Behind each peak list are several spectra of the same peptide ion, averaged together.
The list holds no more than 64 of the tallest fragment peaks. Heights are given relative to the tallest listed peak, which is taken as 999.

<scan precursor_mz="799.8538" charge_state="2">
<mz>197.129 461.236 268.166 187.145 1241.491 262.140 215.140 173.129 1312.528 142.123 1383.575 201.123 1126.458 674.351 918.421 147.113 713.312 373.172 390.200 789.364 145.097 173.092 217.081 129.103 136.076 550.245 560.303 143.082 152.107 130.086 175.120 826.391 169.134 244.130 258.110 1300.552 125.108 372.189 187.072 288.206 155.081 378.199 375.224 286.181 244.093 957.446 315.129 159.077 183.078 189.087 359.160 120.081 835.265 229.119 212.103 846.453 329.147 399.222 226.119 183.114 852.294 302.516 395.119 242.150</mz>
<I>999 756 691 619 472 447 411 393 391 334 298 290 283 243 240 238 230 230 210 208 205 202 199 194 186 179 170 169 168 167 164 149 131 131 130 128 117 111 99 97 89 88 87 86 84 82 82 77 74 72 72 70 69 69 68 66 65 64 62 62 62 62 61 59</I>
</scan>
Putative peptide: LTAAD[Methylthio]YEDNVAQDK [confident, 99%]
PTMs: methylthio (MMTS) blocking on D5; Calculated monoisotopic mass: 1597.6930 Da; Backbone bonds with an ion: 10 of 13
Peak labels: y1-H2O (129.103), y1-NH3 (130.086), Imm-Y (136.076), AA internal (143.082), TA-CO internal (145.097), y1 (147.113), TA-H2O internal (155.081), TA internal (173.092), a2 (187.145), b2-H2O (197.129), b2 (215.140), QD internal (244.093), y2-H2O (244.130), y2 (262.140), b3-H2O (268.166), b3 (286.181), AQD internal (315.129), DNV internal (329.147), y3-H2O (372.189), y3-NH3 (373.172), y3 (390.200), y4 (461.236), y5 (560.303), y6 (674.351), y7 (789.364), y8 (918.421)

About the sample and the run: Sample from Escherichia coli. These are HCD spectra.